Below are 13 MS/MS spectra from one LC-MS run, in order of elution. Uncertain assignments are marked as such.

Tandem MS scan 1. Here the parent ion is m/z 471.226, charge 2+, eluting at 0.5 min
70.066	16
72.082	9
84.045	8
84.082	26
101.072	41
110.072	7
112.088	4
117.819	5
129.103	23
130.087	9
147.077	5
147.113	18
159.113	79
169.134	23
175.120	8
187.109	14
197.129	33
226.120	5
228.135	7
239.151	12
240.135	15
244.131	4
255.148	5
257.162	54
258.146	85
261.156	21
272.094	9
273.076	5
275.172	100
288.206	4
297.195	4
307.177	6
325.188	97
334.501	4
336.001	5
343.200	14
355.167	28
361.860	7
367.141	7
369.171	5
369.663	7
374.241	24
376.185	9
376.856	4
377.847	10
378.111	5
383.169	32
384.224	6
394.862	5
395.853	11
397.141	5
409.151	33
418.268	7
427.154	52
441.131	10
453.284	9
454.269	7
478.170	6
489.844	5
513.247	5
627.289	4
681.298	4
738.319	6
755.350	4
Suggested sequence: SVQNHN(+0.98)NK
Match confidence: very likely, 95%
Runners-up: -
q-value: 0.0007
Precursor neutral mass: 940.437 Da
Assignments: 72.082 imm. V, 84.045 imm. Q-NH3, 84.082 imm. K-NH3, 101.072 imm. Q, 110.072 imm. H, 129.103 y1-H2O, 130.087 y1-NH3, 147.113 y1, 159.113 a2, 187.109 b2, 244.131 y2-NH3, 261.156 y2, 369.663 y6-NH3(2+), 376.185 y3, 513.247 y4, 627.289 y5, 681.298 b6, 738.319 y6-NH3, 755.350 y6

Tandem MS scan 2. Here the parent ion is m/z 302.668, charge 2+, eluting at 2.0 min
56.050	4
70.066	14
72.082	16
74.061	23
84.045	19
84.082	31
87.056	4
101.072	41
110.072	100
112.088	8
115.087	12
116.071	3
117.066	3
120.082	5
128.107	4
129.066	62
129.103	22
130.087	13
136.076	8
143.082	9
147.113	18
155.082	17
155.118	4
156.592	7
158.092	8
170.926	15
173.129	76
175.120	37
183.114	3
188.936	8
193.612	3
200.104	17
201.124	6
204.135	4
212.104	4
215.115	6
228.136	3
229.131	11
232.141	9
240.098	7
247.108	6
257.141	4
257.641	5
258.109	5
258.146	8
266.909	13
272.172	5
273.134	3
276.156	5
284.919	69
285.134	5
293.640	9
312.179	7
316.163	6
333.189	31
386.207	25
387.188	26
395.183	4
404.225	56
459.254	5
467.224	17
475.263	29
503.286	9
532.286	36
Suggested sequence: AGAATGR selected as M+1
Match confidence: very likely, 90%
Runners-up: -
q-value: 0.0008
Precursor neutral mass: 603.321 Da (M+1 peak)
Assignments: 74.061 imm. T, 101.072 a2, 112.088 imm. R-NH3, 129.066 b2, 158.092 y1-NH3, 175.120 y1, 193.612 y4-H2O(2+), 200.104 b3, 215.115 y2-NH3, 229.131 y5-H2O(2+), 232.141 y2, 257.641 y6-H2O(2+), 316.163 y3-NH3, 333.189 y3, 404.225 y4, 475.263 y5, 532.286 y6

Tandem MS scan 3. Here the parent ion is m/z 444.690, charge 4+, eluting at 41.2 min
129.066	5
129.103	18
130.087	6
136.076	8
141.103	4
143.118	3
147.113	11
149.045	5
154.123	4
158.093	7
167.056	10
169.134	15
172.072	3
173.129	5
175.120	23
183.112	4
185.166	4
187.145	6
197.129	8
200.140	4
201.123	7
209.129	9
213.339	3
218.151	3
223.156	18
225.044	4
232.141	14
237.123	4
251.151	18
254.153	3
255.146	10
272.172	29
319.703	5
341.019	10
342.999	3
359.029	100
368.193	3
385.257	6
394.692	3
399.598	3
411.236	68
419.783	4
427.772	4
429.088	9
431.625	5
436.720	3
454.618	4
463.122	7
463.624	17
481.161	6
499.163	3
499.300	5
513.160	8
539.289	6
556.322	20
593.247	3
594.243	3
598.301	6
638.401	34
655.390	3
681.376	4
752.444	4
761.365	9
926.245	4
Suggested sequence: M(+15.99)QEHSDQVPVGNIPR plus an iron(III) ion in place of three protons (+52.911 Da), site not determined
Match confidence: very likely, 90%
Runners-up: -
Precursor neutral mass: 1774.731 Da
Assignments: 158.093 y1-NH3, 175.120 y1, 255.146 y2-NH3, 272.172 y2, 385.257 y3, 463.122 b7(2+), 499.300 y4, 556.322 y5, 655.390 y6, 752.444 y7

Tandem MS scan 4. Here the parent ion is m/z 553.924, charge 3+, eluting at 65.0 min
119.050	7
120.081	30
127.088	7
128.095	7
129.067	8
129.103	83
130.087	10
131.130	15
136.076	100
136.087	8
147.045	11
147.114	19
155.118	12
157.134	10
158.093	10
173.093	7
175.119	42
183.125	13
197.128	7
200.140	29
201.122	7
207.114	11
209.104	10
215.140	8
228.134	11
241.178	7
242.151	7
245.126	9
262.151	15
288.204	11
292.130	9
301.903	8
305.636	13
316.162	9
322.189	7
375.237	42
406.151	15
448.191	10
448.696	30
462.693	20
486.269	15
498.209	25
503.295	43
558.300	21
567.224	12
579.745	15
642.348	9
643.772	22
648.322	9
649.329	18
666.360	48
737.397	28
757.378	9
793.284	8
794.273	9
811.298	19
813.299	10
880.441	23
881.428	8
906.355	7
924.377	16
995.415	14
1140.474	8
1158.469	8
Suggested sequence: KLEAAEDIAYQLSR with an iron(III) ion in place of three protons (+52.911 Da) (unlocalised)
Match confidence: very likely, 90%
Runners-up: -
Precursor neutral mass: 1658.750 Da
Assignments: 136.076 imm. Y, 158.093 y1-NH3, 175.119 y1, 245.126 y2-NH3, 262.151 y2, 375.237 y3, 486.269 y4-NH3, 503.295 y4, 642.348 b6, 649.329 y5-NH3, 666.360 y5, 737.397 y6

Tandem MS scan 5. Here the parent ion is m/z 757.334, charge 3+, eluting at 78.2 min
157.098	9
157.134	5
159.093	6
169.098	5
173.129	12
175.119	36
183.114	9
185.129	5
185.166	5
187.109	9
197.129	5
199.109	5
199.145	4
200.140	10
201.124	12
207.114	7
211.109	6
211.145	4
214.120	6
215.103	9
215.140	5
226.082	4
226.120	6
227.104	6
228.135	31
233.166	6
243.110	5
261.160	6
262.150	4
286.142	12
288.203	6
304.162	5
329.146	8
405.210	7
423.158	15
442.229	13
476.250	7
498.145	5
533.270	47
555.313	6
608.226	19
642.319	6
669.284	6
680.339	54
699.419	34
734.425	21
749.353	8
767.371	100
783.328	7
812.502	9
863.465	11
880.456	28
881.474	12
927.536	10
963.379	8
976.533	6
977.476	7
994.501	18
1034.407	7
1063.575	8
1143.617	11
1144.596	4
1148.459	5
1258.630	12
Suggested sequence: INVDIPEEANQNLSFGATER plus an iron(III) ion in place of three protons (+52.911 Da), site not determined
Match confidence: very likely, 90%
Runners-up: -
Precursor neutral mass: 2268.980 Da
Assignments: 173.129 int(LS-CO), 175.119 y1, 183.114 int(LS-H2O), 187.109 int(VD-CO), 200.140 a2, 201.124 int(LS), 211.109 b2-NH3, 211.145 int(IP), 214.120 int(NV), 215.103 int(VD), 228.135 b2, 243.110 int(NQ), 304.162 y2, 329.146 int(NVD), 405.210 y3, 442.229 b4, 476.250 y4, 533.270 y5, 555.313 b5, 680.339 y6, 749.353 y7-H2O, 767.371 y7, 880.456 y8, 963.379 b8, 977.476 y9-NH3, 994.501 y9, 1034.407 b9, 1148.459 b10

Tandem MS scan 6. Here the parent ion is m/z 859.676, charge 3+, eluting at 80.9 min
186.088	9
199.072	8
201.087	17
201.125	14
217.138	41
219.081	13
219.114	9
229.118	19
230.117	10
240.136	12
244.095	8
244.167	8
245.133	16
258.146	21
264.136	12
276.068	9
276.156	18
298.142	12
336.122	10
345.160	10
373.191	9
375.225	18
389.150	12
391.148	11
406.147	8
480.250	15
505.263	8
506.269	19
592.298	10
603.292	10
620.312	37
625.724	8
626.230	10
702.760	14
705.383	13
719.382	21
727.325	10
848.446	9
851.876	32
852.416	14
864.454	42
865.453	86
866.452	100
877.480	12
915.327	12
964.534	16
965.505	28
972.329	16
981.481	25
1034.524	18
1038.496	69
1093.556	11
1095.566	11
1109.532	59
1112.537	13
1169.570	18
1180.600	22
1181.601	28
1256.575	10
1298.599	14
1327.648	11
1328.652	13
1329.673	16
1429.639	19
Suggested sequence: IMQSSSEVGYDAM(+15.99)AGDFVNMVEK + an iron(III) ion in place of three protons (+52.911 Da) (site open)
Match confidence: very likely, 90%
Runners-up: -
Precursor neutral mass: 2576.006 Da
Assignments: 201.125 int(VE-CO), 217.138 a2, 219.081 int(AM(+15.99)), 229.118 int(VE), 244.095 int(AGD), 245.133 b2, 258.146 y2-H2O, 276.156 y2, 336.122 int(GYD), 345.160 int(VNM), 373.191 b3, 375.225 y3, 506.269 y4, 603.292 y5-NH3, 620.312 y5, 719.382 y6, 848.446 y7-H2O, 866.452 y7, 915.327 b8, 972.329 b9, 981.481 y8, 1038.496 y9, 1109.532 y10, 1256.575 y11

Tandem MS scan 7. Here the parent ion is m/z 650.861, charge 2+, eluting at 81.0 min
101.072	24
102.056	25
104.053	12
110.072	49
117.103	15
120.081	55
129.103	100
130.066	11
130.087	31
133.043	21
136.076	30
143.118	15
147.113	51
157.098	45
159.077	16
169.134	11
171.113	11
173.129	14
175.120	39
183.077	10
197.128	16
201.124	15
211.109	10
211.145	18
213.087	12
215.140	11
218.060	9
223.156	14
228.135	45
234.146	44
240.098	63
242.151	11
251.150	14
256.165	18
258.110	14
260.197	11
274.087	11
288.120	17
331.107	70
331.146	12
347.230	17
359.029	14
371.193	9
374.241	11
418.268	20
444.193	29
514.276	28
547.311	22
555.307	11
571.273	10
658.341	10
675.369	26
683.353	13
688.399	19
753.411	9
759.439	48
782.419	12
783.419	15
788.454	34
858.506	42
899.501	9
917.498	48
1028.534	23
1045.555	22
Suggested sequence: GVVQELQQ(+0.98)AISK
Match confidence: near certain, 98%
Runners-up: -
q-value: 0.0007
Precursor neutral mass: 1299.707 Da
Assignments: 101.072 imm. Q, 102.056 imm. E, 129.103 a2, 130.087 y1-NH3, 147.113 y1, 157.098 b2, 234.146 y2, 256.165 b3, 347.230 y3, 371.193 int(QEL), 418.268 y4, 514.276 y9-H2O(2+), 547.311 y5, 658.341 y6-NH3, 675.369 y6, 788.454 y7, 917.498 y8, 1028.534 y9-NH3, 1045.555 y9

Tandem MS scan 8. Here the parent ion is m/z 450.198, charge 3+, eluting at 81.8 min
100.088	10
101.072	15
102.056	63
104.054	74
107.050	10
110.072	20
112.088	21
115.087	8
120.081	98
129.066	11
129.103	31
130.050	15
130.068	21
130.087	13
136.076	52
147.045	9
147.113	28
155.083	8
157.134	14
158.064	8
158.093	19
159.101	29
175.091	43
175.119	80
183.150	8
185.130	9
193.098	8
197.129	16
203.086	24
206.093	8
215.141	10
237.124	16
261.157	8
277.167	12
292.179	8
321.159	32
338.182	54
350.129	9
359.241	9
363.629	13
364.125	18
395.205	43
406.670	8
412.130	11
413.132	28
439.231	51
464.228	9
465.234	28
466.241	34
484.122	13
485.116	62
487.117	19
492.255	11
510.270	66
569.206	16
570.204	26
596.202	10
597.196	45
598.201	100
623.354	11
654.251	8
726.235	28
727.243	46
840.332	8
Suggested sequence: MALDIEIATYR, carrying an iron(III) ion in place of three protons (+52.911 Da) at an undetermined site
Match confidence: very likely, 90%
Runners-up: -
Precursor neutral mass: 1347.572 Da
Assignments: 102.056 imm. E, 104.054 imm. M, 112.088 imm. R-NH3, 136.076 imm. Y, 158.093 y1-NH3, 175.091 a2, 175.119 y1, 203.086 b2, 321.159 y2-NH3, 338.182 y2, 439.231 y3, 492.255 y4-H2O, 510.270 y4, 597.196 b5, 623.354 y5, 726.235 b6

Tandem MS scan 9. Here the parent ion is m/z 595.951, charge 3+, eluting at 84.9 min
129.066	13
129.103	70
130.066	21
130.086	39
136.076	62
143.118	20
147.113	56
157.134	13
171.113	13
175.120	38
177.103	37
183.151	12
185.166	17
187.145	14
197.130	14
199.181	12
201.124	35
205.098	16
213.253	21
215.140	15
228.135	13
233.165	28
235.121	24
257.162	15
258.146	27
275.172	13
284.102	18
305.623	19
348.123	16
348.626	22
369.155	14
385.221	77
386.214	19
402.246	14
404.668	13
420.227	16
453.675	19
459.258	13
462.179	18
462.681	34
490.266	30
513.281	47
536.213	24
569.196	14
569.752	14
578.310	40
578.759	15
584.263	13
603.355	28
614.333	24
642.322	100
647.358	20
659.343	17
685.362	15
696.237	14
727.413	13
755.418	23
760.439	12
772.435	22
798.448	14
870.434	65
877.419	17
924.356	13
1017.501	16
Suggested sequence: RLDQELDFILSQQK, carrying an iron(III) ion in place of three protons (+52.911 Da) at an undetermined site
Match confidence: very likely, 90%
Runners-up: -
Precursor neutral mass: 1784.831 Da
Assignments: 129.103 y1-H2O, 130.086 y1-NH3, 147.113 y1, 257.162 y2-H2O, 258.146 y2-NH3, 275.172 y2, 348.123 b5(2+), 385.221 b3, 386.214 y3-NH3, 404.668 b6(2+), 462.179 b7(2+), 490.266 y4, 513.281 b4, 603.355 y5

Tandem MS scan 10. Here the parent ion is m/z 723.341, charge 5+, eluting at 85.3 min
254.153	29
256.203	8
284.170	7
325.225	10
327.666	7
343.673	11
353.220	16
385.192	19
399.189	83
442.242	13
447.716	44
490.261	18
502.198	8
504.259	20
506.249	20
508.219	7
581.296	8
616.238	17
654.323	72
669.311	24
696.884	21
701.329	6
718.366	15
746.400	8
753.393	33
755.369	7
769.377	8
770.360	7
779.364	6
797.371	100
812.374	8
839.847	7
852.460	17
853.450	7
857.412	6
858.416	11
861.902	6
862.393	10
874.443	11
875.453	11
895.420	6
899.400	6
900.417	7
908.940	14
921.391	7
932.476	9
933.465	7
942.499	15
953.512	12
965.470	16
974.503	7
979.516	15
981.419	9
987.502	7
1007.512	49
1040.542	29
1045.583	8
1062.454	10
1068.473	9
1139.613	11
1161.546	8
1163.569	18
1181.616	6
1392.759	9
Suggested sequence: RPHDYQPLPGMSENPSVYVPGVVSTVVPDSAHK and an iron(III) ion in place of three protons (+52.911 Da), position not fixed by the fragments
Match confidence: very likely, 90%
Runners-up: -
Precursor neutral mass: 3611.669 Da
Assignments: 284.170 y2, 327.666 y6(2+), 353.220 int(VPGV), 399.189 b6(2+), 442.242 y4, 447.716 b7(2+), 504.259 b8(2+), 506.249 b4, 508.219 int(PDSAH), 581.296 b10(2+), 654.323 y6, 669.311 b5, 696.884 y14(2+), 753.393 y7, 769.377 a6, 779.364 b6-H2O, 797.371 b6, 852.460 y8, 953.512 y9, 979.516 a8, 1007.512 b8, 1040.542 y10, 1139.613 y11, 1392.759 y14

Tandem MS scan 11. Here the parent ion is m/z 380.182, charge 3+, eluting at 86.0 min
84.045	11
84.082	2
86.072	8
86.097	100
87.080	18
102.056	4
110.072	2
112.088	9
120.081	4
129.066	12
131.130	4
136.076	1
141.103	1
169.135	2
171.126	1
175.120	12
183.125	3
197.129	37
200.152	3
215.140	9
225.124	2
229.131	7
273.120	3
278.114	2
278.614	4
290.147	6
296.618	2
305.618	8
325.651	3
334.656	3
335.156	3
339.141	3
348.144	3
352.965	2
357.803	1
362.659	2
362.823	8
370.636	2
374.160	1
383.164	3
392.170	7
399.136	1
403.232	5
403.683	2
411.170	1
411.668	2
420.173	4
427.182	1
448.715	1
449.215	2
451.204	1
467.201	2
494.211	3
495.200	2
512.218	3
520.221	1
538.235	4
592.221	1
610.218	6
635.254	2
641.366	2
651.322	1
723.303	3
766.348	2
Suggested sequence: EIIDLVLDR and an iron(III) ion in place of three protons (+52.911 Da), position not fixed by the fragments
Match confidence: toss-up, 40%
Runners-up: -
Precursor neutral mass: 1137.524 Da
Assignments: 84.045 imm. E-H2O, 86.097 imm. L/I, 102.056 a1, 112.088 imm. R-NH3, 175.120 y1, 215.140 a2, 225.124 b2-H2O, 273.120 y2-NH3, 290.147 y2, 383.164 y6-H2O(2+), 392.170 y6(2+), 403.232 y3, 448.715 y7(2+)

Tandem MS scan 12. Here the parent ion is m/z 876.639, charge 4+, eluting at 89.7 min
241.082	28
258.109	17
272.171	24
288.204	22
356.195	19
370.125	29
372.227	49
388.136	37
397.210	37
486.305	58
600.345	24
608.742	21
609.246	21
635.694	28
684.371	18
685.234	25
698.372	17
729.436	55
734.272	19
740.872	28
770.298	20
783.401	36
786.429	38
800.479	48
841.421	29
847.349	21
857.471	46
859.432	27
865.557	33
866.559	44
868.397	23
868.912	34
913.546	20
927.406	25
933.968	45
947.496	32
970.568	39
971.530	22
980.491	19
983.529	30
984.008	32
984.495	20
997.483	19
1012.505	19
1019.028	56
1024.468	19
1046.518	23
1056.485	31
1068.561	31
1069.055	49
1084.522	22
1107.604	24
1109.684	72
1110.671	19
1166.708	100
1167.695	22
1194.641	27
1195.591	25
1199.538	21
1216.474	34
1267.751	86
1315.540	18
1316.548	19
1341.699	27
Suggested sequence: unassigned
Precursor neutral mass: 3502.527 Da

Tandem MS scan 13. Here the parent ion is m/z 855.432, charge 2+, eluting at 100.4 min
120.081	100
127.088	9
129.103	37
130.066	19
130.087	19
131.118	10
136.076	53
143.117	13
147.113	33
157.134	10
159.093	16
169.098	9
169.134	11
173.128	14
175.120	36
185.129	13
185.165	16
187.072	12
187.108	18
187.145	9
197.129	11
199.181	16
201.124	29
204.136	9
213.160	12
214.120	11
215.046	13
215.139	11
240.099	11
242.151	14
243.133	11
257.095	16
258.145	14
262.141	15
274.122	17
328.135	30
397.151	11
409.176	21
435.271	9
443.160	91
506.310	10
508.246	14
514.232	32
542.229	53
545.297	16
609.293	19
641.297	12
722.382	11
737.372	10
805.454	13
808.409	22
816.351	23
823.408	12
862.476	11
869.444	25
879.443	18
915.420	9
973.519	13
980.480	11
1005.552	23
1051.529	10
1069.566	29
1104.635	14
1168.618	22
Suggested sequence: C(+39.99)IADVVSLFITVM(+15.99)DK
Match confidence: likely, 75%
Runners-up: -
Precursor neutral mass: 1708.849 Da
Assignments: 120.081 imm. F, 129.103 y1-H2O, 130.087 y1-NH3, 147.113 y1, 157.134 int(IA-CO), 169.098 int(VS-H2O), 173.128 int(SL-CO), 185.129 int(IA), 187.072 int(AD), 187.108 int(VS), 187.145 int(IT-CO), 197.129 int(IT-H2O), 201.124 int(SL), 215.139 int(IT), 257.095 b2, 262.141 y2, 328.135 b3, 409.176 y3, 443.160 b4, 508.246 y4, 514.232 a5, 542.229 b5, 545.297 y5-CH4SO, 609.293 y5, 641.297 b6, 722.382 y6, 823.408 b8-H2O, 869.444 y7, 1069.566 y9, 1104.635 y10-CH4SO

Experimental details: Source species: Homo sapiens. The study maps proteins released by human myeloid cells undergoing TNF-induced apoptosis or necroptosis using label-free proteomics in time-course experiments. These runs are total proteomes of cells treated with vehicle, a caspase inhibitor, or TNF plus a SMAC mimetic for 1 to 7 hours. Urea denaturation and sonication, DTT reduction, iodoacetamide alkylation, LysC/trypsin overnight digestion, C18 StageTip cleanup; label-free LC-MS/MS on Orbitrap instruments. Sample conditions: time: 7 h; method: label-free. Protein cleavage by trypsin. Fragmentation technique: HCD.